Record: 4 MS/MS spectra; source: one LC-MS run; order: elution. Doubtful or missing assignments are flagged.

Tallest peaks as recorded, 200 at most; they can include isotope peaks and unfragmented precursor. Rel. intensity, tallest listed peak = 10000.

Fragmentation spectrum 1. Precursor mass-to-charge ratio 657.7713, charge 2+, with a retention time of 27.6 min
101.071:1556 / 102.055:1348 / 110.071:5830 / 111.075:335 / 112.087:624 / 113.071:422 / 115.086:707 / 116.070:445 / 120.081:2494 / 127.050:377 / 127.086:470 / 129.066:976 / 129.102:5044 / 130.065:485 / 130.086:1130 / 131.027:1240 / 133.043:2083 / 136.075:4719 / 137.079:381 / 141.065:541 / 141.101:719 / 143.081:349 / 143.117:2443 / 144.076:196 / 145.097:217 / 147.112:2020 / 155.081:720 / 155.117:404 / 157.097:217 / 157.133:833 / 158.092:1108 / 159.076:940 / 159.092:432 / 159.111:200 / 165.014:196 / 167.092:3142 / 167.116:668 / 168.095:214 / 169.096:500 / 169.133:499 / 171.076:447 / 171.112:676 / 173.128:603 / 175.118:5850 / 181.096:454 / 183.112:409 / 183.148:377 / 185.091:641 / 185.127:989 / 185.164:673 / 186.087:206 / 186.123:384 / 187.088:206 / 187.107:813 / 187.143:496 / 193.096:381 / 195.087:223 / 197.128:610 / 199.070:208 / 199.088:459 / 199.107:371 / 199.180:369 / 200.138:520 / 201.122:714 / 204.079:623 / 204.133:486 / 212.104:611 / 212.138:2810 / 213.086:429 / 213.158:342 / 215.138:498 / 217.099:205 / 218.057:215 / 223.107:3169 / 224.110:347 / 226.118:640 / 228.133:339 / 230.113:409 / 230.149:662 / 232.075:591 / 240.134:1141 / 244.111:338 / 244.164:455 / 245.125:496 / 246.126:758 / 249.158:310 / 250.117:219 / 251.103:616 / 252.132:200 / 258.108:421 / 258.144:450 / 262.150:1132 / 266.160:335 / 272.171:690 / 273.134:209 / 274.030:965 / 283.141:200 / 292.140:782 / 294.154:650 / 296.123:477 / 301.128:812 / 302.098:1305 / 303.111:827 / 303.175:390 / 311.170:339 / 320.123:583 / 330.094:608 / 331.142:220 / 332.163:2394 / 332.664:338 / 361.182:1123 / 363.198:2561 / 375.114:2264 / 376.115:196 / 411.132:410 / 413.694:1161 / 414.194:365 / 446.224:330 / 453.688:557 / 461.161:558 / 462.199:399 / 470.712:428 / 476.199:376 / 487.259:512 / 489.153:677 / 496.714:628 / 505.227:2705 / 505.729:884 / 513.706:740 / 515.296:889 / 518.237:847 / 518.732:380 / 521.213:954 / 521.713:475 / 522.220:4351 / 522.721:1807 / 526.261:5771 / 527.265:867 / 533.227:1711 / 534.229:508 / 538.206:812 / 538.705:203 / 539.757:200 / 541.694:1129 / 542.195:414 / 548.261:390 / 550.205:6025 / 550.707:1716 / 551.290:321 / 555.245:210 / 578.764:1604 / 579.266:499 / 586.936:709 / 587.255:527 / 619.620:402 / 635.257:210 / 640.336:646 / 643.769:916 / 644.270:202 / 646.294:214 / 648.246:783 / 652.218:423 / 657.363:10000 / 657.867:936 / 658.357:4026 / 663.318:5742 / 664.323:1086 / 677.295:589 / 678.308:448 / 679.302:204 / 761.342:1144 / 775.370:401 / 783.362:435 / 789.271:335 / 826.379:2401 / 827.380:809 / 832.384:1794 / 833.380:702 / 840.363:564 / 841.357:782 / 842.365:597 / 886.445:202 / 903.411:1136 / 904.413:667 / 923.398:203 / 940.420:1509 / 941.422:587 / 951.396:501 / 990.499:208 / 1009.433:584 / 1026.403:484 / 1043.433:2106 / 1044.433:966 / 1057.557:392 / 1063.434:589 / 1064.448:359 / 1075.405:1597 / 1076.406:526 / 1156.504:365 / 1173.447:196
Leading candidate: SYC[Carbamidomethyl]AALDGDADR selected as M+1
How sure: 0.85
Also possible: none of these (prob. 0.15)
Intensity explained: 15%; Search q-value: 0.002; Protein match: Phosphoacetylglucosamine mutase (PTTT1_LOCUS31593, A0A8J9SCC2); Position in protein: 347-358; Neutral mass: 1313.528 Da (M+1 peak)
Peaks accounted for: 175.118 y(1), 136.075 imm. Y, 223.107 a(2), 133.043 imm. C(cam), 832.384 y(8), 533.227 y(5), 761.342 y(7), 903.411 y(9), 361.182 y(3), 158.092 y(1)-NH3, 648.246 y(6), 904.413 y(9) iso1, 112.087 imm. R-NH3, 251.103 b(2), 1063.434 y(10), 534.229 y(5) iso1, 411.132 b(3), 137.079 imm. Y iso1, 476.199 y(4), 224.110 a(2) iso1

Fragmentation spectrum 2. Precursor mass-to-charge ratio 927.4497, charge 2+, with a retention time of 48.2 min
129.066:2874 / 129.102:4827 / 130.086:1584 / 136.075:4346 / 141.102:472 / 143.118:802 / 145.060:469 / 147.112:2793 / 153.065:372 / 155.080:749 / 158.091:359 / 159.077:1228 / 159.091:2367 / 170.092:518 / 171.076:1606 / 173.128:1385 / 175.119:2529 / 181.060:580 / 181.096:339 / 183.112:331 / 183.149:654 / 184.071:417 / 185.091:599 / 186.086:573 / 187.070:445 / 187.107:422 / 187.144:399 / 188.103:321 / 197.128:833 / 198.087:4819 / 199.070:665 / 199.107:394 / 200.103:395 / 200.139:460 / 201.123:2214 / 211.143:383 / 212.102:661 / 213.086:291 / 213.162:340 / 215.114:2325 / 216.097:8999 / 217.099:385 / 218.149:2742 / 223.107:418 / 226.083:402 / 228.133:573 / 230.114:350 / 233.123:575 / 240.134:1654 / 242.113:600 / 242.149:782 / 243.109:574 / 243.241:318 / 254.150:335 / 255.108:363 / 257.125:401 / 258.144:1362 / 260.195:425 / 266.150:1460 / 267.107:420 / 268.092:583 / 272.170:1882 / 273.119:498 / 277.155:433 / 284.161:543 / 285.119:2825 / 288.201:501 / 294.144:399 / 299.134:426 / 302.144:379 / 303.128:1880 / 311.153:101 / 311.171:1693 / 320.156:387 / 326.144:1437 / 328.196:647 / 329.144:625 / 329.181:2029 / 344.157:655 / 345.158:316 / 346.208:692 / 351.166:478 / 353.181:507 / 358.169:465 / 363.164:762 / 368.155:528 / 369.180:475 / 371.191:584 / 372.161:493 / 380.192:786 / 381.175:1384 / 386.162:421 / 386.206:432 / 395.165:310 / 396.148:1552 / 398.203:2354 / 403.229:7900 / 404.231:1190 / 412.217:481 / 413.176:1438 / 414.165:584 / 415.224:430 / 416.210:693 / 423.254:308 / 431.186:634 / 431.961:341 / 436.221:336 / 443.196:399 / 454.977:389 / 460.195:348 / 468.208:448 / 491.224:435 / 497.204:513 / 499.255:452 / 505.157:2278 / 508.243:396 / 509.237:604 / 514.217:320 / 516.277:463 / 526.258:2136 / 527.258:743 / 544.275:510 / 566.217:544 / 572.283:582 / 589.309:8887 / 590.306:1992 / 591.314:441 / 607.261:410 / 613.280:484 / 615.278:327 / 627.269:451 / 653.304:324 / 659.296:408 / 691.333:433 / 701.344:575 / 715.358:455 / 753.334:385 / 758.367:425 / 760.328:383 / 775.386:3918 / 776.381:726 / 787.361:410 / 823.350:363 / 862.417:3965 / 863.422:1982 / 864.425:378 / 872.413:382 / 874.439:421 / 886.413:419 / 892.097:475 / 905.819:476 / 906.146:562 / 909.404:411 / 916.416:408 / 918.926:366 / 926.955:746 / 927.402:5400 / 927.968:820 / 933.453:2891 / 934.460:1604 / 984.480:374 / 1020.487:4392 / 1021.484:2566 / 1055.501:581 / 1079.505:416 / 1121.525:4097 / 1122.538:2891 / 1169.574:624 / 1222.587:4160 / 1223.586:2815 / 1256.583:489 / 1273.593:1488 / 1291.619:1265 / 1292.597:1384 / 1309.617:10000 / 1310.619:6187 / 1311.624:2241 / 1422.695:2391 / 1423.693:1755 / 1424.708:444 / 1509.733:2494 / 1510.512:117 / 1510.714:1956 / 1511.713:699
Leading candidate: GASQSLSTTSASWWGQAK selected as M+1
How sure: 0.99
Intensity explained: 61%; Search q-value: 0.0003; Protein match: WW domain-containing protein (PHATRDRAFT_40080, B7GAE9); Position in protein: 555-572; Neutral mass: 1852.885 Da (M+1 peak)
Peaks accounted for: 1309.617 y(12), 216.097 b(3), 589.309 y(5), 403.229 y(4), 1310.619 y(12) iso1, 129.102 y(1)-H2O, 198.087 b(3)-H2O, 1020.487 y(9), 1222.587 y(11), 1121.525 y(10), 862.417 y(7), 775.386 y(6), 933.453 y(8), 1122.538 y(10) iso1, 129.066 b(2), 285.119 int. SQS-H2O, 1223.586 y(11) iso1, 147.112 y(1), 218.149 y(2), 1021.484 y(9) iso1, 1509.733 y(14), 1422.695 y(13), 159.091 imm. W, 1311.624 y(12) iso2, 201.123 y(2)-NH3, 526.258 b(6)-H2O, 329.181 y(3)-NH3, 863.422 y(7) iso1, 303.128 int. SQS, 1423.693 y(13) iso1, 934.460 y(8) iso1, 130.086 y(1)-NH3, 413.176 b(5)-H2O, 326.144 b(4)-H2O, 1292.597 y(12)-NH3, 159.077 int. AS, 404.231 y(4) iso1, 527.258 b(6)-H2O iso1, 416.210 int. SQSL, 346.208 y(3), 344.157 b(4), 328.196 y(3)-H2O, 431.186 b(5), 414.165 b(5)-NH3, 572.283 y(5)-NH3, 186.086 int. GQ, 544.275 b(6), 516.277 a(6), 200.139 y(2)-H2O, 1424.708 y(13) iso2, 386.206 y(4)-NH3, 758.367 y(6)-NH3, 257.125 int. GQA, 200.103 int. QA, 217.099 b(3) iso1, 864.425 y(7) iso2, 158.091 int. GQ-CO, 460.195 int. SWW, 188.103 a(3), 345.158 b(4) iso1

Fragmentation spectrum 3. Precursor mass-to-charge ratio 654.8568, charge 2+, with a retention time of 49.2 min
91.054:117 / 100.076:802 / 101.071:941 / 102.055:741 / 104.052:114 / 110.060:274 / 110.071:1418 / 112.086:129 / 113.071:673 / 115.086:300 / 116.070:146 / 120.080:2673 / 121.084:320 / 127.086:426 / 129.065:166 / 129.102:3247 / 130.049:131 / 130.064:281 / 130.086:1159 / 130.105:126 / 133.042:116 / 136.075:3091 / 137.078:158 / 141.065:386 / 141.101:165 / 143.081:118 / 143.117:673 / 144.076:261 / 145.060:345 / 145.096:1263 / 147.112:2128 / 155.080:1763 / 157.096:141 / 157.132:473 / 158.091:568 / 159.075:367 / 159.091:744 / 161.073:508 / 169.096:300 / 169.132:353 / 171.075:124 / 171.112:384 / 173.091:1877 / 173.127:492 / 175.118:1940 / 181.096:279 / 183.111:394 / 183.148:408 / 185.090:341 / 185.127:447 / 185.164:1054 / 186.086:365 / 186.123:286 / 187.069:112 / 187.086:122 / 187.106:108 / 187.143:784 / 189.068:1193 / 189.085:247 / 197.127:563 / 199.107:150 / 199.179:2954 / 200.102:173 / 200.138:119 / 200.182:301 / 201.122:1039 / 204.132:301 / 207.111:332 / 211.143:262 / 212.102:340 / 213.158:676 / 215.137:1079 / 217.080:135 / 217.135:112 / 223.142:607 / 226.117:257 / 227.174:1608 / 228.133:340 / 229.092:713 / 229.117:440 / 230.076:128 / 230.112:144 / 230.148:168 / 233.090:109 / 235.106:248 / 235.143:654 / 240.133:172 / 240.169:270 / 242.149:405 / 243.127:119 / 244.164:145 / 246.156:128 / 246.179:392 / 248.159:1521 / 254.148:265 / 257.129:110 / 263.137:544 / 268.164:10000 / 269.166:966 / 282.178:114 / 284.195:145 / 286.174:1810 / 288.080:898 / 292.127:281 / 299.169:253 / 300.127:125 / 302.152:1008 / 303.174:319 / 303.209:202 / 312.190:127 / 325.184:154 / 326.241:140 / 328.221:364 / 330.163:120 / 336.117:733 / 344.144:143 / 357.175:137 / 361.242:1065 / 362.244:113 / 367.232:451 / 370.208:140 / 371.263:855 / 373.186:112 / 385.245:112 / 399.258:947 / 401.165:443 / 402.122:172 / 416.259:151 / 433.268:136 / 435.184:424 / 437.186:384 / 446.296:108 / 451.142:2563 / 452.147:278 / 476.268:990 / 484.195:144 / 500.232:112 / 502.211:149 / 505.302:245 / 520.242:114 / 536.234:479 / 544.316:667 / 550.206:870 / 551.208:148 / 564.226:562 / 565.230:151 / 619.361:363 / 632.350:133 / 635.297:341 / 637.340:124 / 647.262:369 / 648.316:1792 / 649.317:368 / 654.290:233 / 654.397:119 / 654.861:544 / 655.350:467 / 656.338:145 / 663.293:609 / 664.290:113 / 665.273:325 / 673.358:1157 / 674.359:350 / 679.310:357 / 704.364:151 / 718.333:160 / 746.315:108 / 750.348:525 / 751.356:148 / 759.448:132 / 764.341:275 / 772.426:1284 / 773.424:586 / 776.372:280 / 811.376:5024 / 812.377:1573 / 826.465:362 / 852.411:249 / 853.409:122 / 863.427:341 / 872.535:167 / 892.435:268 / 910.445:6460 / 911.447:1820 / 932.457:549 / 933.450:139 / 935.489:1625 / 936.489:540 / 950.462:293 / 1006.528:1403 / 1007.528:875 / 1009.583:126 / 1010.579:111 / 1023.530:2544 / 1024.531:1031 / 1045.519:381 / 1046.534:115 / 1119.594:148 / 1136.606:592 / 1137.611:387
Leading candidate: ATLIVYD[Carbamidomethyl]DLTK
How sure: 0.70
Also possible: none of these (prob. 0.30)
Neutral mass: 1307.699 Da
Peaks accounted for: 268.164 b(3)-H2O, 910.445 y(7), 811.376 y(6), 129.102 y(1)-H2O, 136.075 imm. Y, 199.179 int. LI-CO, 451.142 int. YD[Carbamidomethyl]D, 1023.530 y(8), 147.112 y(1), 173.091 b(2), 911.447 y(7) iso1, 286.174 b(3), 648.316 y(5), 155.080 b(2)-H2O, 227.174 int. LI, 812.377 y(6) iso1, 248.159 y(2), 145.096 a(2), 130.086 y(1)-NH3, 215.137 int. TL, 361.242 y(3), 185.164 int. IV-CO, 201.122 int. DL-CO, 1024.531 y(8) iso1, 476.268 y(4), 269.166 b(3)-H2O iso1, 399.258 b(4), 288.080 int. D[Carbamidomethyl]D, 371.263 a(4), 187.143 int. TL-CO, 336.117 int. YD[Carbamidomethyl], 213.158 int. IV, 235.143 int. VY-CO, 1136.606 y(9), 197.127 int. TL-H2O, 564.226 int. YD[Carbamidomethyl]DL, 263.137 int. VY, 401.165 int. D[Carbamidomethyl]DL, 229.117 int. DL, 435.184 int. VYD[Carbamidomethyl], 1137.611 y(9) iso1, 649.317 y(5) iso1, 328.221 int. TLI, 200.182 int. LI-CO iso1, 452.147 int. YD[Carbamidomethyl]D iso1, 892.435 y(7)-H2O, 230.148 y(2)-H2O, 137.078 imm. Y iso1, 565.230 int. YD[Carbamidomethyl]DL iso1, 502.211 int. D[Carbamidomethyl]DLT, 1119.594 y(9)-NH3, 326.241 int. LIV, 330.163 int. DLT, 362.244 y(3) iso1

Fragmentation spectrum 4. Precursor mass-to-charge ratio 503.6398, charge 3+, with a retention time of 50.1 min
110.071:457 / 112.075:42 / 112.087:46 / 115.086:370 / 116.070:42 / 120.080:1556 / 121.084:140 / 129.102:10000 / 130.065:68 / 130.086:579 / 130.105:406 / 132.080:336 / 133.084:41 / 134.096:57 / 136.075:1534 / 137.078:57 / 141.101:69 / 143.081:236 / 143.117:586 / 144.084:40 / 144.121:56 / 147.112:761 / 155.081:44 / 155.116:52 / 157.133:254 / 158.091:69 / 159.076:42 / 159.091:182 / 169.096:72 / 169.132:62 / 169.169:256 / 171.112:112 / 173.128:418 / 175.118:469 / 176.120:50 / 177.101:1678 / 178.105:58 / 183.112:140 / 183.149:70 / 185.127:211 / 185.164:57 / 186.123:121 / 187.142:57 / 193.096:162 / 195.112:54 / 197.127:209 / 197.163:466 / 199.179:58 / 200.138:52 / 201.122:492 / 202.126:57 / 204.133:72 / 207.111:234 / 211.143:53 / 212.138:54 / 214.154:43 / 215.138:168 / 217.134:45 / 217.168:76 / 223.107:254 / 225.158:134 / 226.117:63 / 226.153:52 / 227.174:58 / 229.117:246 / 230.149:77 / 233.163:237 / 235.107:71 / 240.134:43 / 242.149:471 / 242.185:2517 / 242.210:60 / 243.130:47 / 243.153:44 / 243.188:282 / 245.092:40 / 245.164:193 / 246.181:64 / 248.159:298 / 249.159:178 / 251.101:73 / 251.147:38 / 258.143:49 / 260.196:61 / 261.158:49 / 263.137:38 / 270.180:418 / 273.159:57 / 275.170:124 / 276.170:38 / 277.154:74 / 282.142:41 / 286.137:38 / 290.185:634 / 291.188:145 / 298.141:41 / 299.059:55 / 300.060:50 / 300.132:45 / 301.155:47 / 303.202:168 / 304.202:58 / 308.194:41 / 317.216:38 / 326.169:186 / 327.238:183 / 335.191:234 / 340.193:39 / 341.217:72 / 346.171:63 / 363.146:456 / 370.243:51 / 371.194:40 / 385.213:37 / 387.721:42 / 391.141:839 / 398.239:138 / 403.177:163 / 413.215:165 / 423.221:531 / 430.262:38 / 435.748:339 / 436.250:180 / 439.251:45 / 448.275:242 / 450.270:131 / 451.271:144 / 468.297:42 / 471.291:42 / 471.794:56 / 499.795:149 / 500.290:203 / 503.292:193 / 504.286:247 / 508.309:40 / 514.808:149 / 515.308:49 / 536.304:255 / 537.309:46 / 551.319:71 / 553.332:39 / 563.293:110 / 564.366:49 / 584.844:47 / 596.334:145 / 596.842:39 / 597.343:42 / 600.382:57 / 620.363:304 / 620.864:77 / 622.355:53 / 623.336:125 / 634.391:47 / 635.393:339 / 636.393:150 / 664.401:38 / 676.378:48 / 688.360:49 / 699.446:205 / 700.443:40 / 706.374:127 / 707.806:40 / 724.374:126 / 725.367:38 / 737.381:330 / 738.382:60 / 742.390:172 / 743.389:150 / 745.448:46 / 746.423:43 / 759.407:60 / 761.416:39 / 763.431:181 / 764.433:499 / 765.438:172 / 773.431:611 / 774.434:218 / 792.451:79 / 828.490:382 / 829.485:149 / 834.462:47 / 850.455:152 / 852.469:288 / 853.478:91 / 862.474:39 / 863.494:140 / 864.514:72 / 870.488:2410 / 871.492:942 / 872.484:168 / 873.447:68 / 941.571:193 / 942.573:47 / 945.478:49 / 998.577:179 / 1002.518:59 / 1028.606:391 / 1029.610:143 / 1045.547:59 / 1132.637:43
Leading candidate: [Carbamidomethyl]-VLAGIKPPLDLSTK
How sure: 0.70
Also possible: none of these (prob. 0.30)
Neutral mass: 1507.898 Da
Peaks accounted for: 129.102 a(1), 242.185 a(2), 870.488 y(8), 871.492 y(8) iso1, 147.112 y(1), 773.431 y(7), 143.117 int. GI-CO, 130.086 y(1)-NH3, 423.221 int. PPLD, 201.122 int. LS, 242.149 int. LAG, 173.128 int. LS-CO, 270.180 b(2), 130.105 a(1) iso1, 435.748 y(8)++, 620.363 y(12)++, 248.159 y(2), 536.304 int. PPLDL, 157.133 int. LA-CO, 229.117 int. LD, 448.275 y(4), 335.191 y(3), 774.434 y(7) iso1, 185.127 int. LA, 326.169 int. PLD, 436.250 y(8)++ iso1, 998.577 y(9), 499.795 y(9)++, 183.112 int. LS-H2O, 398.239 b(4), 623.336 int. PPLDLS, 171.112 int. GI, 620.864 y(12)++ iso1, 230.149 y(2)-H2O, 341.217 b(3), 183.149 int. PL-CO, 202.126 int. LS iso1, 144.121 int. GI-CO iso1, 195.112 int. PP, 211.143 int. PL, 226.153 int. KP, 370.243 a(4), 676.378 y(6), 584.844 y(11)++, 537.309 int. PPLDL iso1, 439.251 int. PLDL, 116.070 y(2)-NH3++, 308.194 int. PPL, 430.262 y(4)-H2O

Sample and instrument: Species of origin: Phaeodactylum tricornutum. Experimental condition: material: cells. Proteins were proteolysed with trypsin. The mass spectrometer used for acquisition was Q Exactive Plus.